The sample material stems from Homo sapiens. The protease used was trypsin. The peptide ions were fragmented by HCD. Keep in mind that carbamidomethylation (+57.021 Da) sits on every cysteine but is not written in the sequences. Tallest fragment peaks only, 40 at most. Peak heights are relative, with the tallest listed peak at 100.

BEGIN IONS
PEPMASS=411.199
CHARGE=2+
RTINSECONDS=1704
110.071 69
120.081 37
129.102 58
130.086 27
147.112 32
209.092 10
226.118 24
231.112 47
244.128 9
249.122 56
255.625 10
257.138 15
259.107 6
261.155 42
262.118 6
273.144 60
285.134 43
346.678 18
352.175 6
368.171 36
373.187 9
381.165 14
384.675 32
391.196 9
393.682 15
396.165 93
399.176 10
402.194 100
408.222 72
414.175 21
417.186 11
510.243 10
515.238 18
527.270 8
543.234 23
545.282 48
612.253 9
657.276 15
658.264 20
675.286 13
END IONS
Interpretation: EFHFNK
Confidence in the match: 0.99
Mods: none; Formula: C39H52N10O10; Calculated mass: 820.3868 Da; Bonds covered: 5 of 5; Neutral mass: 820.383 Da
Peaks accounted for: imm(H) = 110.07, imm(F) = 120.08, y1-H2O = 129.10, y1-NH3 = 130.09, y1 = 147.11, y2-NH3 = 244.13, a2 = 249.12, int FH-CO = 257.14, b2-H2O = 259.11, y2 = 261.16, int FN = 262.12, y4^2+ = 273.14, int FH = 285.13, y5^2+ = 346.68, y3-NH3 = 391.20, b3-H2O = 396.17, int HFN = 399.18, precursor-H2O^2+ = 402.19, y3 = 408.22, b3 = 414.18, y4-H2O = 527.27, b4-H2O = 543.23, y4 = 545.28, b5-H2O = 657.28, b5-NH3 = 658.26, b5 = 675.29